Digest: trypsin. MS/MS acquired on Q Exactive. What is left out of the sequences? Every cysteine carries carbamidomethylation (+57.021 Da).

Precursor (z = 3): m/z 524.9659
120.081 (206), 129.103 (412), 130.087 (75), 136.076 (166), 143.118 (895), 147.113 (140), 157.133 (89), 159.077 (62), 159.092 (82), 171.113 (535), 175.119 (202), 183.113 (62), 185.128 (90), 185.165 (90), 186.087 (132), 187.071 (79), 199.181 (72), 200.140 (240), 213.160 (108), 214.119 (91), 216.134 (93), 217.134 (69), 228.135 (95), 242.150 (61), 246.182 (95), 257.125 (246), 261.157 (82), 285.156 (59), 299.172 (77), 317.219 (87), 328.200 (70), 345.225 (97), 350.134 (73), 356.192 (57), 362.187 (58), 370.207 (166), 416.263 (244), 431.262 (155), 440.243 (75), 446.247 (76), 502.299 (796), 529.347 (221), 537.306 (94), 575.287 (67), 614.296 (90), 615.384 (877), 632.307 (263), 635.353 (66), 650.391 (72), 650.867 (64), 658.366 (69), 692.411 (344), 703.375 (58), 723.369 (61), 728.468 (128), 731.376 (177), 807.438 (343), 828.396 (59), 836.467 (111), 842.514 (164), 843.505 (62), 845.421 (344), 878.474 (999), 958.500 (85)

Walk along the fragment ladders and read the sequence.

Taking the precursor at m/z 524.9659 with its charge of 3+, we get a neutral mass of 1571.876 Da.

y-ion ladder, read starting at the C-terminus, from H2O plus a proton (19.018):
y1 147.113: +128.095 = K
y2 246.182: +99.069 = V
y3 317.219: +71.037 = A
y4 431.262: +114.043 = N
y5 502.299: +71.037 = A
y6 615.384: +113.085 = L/I
y7 728.468: +113.084 = L/I
y8 842.514: +114.046 = N
Remaining mass between the last y ion and MH+: 730.37 = a gap (residues unknown)

Reading from the N-terminal end, the b series starts at a proton (1.007):
b2 216.134: +215.127 = perhaps K + S (order unknown)
b4 446.247: +230.113 = perhaps M + V (order unknown)
b5 575.287: +129.040 = E
b6 632.307: +57.020 = G
b7 731.376: +99.069 = V
b8 845.421: +114.045 = N
b9 958.500: +113.079 = L/I

Putting the steps together: [gap 215.127][gap 230.113]EGVNLLANAVK. This is not a full sequence. Leu and Ile weigh the same, so both are written L.

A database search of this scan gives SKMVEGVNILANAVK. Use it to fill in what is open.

215.127 = SK (calculated 215.127)
230.113 = MV (calculated 230.109)
Peptide mass: 1571.871 Da (calculated).

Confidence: secure
Labelled peaks:
- y1-H2O, 129.10
- y1-NH3, 130.09
- y1, 147.11
- b2, 216.13
- y2, 246.18
- internal-ANA, 257.13
- internal-NAV, 285.16
- internal-LAN, 299.17
- y3, 317.22
- internal-ANAV, 356.19
- internal-LANA, 370.21
- y4, 431.26
- b4, 446.25
- y5, 502.30
- b5, 575.29
- b6-H2O, 614.30
- y6, 615.38
- b6, 632.31
- y7, 728.47
- b7, 731.38
- b8-NH3, 828.40
- y8, 842.51
- b8, 845.42
- b9, 958.50
Looks chimeric with: AVADYIAGLR (2+, m/z 524.79): b2 171.11, y1 175.12, b3 242.15, y3 345.23, y4 416.26, y5 529.35, y6 692.41, y7 807.44, y8 878.47